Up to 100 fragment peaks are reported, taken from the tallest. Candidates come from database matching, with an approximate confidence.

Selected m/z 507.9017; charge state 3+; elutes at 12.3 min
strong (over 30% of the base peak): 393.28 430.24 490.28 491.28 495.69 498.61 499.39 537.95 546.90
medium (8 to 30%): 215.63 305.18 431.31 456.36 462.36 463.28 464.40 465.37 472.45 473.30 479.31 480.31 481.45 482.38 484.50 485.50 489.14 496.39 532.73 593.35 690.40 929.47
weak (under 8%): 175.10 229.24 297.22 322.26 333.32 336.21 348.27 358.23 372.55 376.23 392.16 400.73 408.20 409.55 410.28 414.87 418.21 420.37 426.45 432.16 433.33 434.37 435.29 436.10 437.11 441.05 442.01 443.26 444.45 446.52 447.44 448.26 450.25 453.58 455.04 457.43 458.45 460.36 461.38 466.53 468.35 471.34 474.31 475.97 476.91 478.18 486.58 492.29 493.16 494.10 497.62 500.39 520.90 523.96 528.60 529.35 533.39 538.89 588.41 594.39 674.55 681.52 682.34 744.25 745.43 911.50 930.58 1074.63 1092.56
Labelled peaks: y4 = 430.24; b10^2+ = 546.90; b10-H2O^2+ = 537.95; y5 = 593.35; b9^2+ = 465.37; b9-H2O^2+ = 456.36; b9 = 929.47; y4^2+ = 215.63; y13^3+ = 484.50; y12^2+ = 690.40; y4 iso1 = 431.31; y1 = 175.10; y3 = 333.32; y5 iso1 = 594.39; b10 = 1092.56; b9 iso1 = 930.58; b7 = 744.25
Top hit: AAEKNDDGQYPGTR, probability 99%
Mods: none
Precursor mass error: -1.5 ppm
Bond coverage: 7 of 13
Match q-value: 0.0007
Protein match: Probable cyclic pyranopterin monophosphate synthase (moaC, A0A384KP44)
Residues: 147-160
Organism: Haloferax volcanii

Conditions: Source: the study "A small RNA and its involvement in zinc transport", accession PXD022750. Material from Haloferax volcanii was analysed. Cells lysed by sonication; cytosolic and membrane fractions separated by ultracentrifugation; 20 µg protein by 1D SDS-PAGE, 10 gel slices, in-gel trypsin digestion; C18 nano-LC (EASY-nLC II), 86 min gradient, LTQ Orbitrap Velos Pro, label-free. Experimental condition: strain: H66; genotype: wild type; material: cells; extract: cytosolic fraction; medium: Hv-Ca medium with uracil; time: exponential phase (OD650 0.6-0.74). The proteins underwent trypsin digestion. How were the spectra acquired? On LTQ Orbitrap Velos, using CID. Low-resolution MS/MS; allow 0.5 m/z on fragment masses.